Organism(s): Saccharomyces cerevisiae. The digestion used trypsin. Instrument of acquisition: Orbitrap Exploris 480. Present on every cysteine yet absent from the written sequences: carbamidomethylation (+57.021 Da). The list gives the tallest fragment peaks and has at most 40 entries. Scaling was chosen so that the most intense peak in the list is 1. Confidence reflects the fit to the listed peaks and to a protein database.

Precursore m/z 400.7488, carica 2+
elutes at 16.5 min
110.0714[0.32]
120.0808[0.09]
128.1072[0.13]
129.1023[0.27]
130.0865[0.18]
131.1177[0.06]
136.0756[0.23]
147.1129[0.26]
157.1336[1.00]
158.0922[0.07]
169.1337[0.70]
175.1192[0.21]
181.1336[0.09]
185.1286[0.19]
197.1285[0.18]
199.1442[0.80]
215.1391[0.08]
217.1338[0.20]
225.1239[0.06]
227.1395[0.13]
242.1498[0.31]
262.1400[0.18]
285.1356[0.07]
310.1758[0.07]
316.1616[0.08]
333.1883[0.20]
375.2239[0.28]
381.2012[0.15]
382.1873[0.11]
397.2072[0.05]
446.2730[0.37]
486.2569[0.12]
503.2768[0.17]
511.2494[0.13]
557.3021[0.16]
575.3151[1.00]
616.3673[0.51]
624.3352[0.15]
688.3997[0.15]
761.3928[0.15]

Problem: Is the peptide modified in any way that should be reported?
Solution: No modification to report.

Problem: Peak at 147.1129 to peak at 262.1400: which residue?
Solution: The step is 115.0271; aspartate (D) has residue mass 115.0269 and matches it.

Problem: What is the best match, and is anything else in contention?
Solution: AILQLDK 99%

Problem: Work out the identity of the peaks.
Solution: 147.1129: y1; 262.1400: y2; 375.2239: y3; 616.3673: y5; 185.1286: b2; 129.1023: y1-H2O; 130.0865: y1-NH3; 486.2569: y4-NH3; 157.1336: a2